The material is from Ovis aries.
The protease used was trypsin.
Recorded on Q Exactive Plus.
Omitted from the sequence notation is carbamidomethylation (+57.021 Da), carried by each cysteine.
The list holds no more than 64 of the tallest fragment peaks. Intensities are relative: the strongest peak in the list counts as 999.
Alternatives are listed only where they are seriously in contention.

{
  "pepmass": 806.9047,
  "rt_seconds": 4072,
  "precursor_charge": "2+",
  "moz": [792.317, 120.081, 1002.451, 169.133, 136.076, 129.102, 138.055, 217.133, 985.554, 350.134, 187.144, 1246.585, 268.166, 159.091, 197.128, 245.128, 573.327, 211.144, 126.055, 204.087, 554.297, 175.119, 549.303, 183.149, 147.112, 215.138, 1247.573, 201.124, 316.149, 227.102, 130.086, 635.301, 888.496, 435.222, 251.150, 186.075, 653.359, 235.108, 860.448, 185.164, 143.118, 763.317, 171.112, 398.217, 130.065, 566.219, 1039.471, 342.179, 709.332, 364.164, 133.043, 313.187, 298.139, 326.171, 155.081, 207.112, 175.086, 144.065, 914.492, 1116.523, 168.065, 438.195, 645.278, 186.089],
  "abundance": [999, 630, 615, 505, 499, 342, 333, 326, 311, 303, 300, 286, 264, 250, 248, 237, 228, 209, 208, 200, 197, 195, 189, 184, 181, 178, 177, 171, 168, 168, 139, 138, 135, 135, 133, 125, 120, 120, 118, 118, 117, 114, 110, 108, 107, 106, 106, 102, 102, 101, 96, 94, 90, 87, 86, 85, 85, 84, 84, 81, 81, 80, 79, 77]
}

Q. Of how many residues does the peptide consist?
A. 15 residues long.

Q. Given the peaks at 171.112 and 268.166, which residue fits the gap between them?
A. The spacing of 97.054 matches proline (P), whose residue mass is 97.053.

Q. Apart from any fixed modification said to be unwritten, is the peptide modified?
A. The answer is no.

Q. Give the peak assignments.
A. y1 +K = 147.112; y3 +GC = 364.164; y5 +SD = 566.219; y7 +PE = 792.317; y9 +PI = 1002.451; y11 +PF = 1246.585; b2 +GI = 171.112; b3 +P = 268.166; y1-H2O = 129.102; y1-NH3 = 130.086; a2 = 143.118; internal PFP = 342.179; immonium F = 120.081; immonium C(cam) = 133.043

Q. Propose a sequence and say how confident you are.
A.
* GIPVPFPIPESDGCK | 99%

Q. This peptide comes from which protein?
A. NPC intracellular cholesterol transporter 2 (NPC2, A0AC11EG93), residues 113 to 127; number of other genes with the same peptide: 2.

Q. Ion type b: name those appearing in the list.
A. b2 and b3.

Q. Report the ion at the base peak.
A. The peak at m/z 792.317 belongs to y7, i.e. the last 7 residues (PESDGCK), charge 1+.